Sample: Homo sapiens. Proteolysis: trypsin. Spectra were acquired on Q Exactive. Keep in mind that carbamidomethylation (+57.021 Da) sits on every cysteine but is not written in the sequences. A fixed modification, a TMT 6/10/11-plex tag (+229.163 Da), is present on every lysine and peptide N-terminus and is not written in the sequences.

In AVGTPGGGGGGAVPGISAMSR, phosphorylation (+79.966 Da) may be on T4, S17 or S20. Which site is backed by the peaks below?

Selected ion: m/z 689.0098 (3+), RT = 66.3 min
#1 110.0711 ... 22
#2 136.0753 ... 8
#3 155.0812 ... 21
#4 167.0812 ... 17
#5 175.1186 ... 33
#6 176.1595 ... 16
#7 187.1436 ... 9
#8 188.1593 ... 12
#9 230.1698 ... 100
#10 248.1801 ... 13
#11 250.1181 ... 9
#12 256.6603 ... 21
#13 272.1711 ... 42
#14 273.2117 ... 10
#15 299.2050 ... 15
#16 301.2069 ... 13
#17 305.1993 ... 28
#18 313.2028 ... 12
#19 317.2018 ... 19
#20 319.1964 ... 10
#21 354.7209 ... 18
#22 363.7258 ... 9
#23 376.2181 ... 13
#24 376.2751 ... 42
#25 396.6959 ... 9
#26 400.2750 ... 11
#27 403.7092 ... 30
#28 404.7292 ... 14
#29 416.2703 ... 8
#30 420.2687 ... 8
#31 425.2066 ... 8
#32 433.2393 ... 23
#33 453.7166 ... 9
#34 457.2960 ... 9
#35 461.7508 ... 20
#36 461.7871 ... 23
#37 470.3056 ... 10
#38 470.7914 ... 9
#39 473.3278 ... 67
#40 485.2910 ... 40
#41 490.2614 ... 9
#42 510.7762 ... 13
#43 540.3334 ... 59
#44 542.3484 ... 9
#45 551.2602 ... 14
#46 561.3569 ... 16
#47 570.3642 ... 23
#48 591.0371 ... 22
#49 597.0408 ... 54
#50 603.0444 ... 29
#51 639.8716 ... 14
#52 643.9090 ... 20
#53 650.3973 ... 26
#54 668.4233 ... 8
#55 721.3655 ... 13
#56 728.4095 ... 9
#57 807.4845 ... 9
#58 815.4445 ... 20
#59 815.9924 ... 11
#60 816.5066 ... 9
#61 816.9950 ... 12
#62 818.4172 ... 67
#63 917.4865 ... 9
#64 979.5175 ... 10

y5 at 551.2602, y7 at 721.3655 and y8 at 818.4172 can be explained by T4 but not by S17. T4 accounts for y5 at 551.2602, y7 at 721.3655 and y8 at 818.4172, which S20 cannot do. The site is T4, that is, AVGT(ph)PGGGGGGAVPGISAMSR.

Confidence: 99%
Annotated peaks:
175.1186  y1 +R
551.2602  y5
721.3655  y7 +GI
818.4172  y8 +P
917.4865  y9 +V
301.2069  b1 +A
400.2750  b2 +V
457.2960  b3 +G
540.3334  b4-H3PO4
979.5175  b11-H3PO4
273.2117  a1
230.1698  tag ion